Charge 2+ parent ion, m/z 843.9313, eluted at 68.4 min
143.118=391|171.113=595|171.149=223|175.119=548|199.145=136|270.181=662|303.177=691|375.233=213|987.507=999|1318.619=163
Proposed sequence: AVVVESDPETLGDSLR
Reliability: probable, 90%
Mods: none
Chemical formula: C71H119N19O28
Precursor error: +0.5 ppm
Intensity explained: 85%
Bond coverage: 6 of 15
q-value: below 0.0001
Precursor neutral mass: 1685.848 Da
Explained peaks:
a2	143.118
b2	171.113
int VV-CO	171.149
y1	175.119
int VV	199.145
b3	270.181
y3	375.233
y9	987.507
y12	1318.619

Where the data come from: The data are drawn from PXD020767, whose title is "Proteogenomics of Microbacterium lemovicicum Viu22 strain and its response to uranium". This sample is of Microbacterium sp. LEw-1055 origin. Sample details: strain: Viu22. The sample was digested using trypsin. Acquisition instrument: Q Exactive HF.